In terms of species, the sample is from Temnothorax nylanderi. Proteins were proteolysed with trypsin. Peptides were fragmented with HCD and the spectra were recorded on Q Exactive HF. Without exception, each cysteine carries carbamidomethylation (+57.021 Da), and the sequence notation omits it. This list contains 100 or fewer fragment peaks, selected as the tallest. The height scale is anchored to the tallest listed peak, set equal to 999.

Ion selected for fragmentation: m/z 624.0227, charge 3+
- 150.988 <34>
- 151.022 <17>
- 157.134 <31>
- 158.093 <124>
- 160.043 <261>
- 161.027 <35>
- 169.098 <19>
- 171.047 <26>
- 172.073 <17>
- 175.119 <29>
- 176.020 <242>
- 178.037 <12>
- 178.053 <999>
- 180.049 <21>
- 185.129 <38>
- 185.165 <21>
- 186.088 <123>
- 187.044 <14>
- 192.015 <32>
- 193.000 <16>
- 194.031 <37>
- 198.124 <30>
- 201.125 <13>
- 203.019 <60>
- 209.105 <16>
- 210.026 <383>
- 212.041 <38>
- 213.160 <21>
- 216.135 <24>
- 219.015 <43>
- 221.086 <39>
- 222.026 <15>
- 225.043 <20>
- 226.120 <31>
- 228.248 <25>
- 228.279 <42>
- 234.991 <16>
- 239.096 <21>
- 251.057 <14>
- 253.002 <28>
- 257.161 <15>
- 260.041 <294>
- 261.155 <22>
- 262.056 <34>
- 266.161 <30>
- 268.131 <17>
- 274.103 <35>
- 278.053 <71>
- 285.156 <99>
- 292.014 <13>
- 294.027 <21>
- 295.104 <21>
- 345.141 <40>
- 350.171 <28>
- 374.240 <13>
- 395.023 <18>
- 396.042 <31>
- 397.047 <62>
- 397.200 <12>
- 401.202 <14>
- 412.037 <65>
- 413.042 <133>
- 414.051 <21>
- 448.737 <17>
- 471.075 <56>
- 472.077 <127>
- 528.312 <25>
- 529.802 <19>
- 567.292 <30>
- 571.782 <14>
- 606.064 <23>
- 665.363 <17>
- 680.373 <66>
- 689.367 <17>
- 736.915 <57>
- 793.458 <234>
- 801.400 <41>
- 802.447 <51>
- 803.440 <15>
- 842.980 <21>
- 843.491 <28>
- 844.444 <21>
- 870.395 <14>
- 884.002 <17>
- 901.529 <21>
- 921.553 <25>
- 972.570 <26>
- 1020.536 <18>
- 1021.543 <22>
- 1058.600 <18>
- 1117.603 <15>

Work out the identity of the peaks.
158.093 (a2+), 186.088 (b2+), 216.135 (y5++), 257.161 (a3+), 261.155 (y3+), 268.131 (b3-NH3+), 285.156 (b3+), 374.240 (y4+), 528.312 (y6+), 680.373 (y14++), 736.915 (y15++), 793.458 (y9+), 921.553 (y10+)

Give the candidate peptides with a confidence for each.
NAVLLSVDHKPAPPGIGGK
Reliability: 99%

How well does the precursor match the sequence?
The error is -0.5 ppm, given a calculated m/z of 624.0230.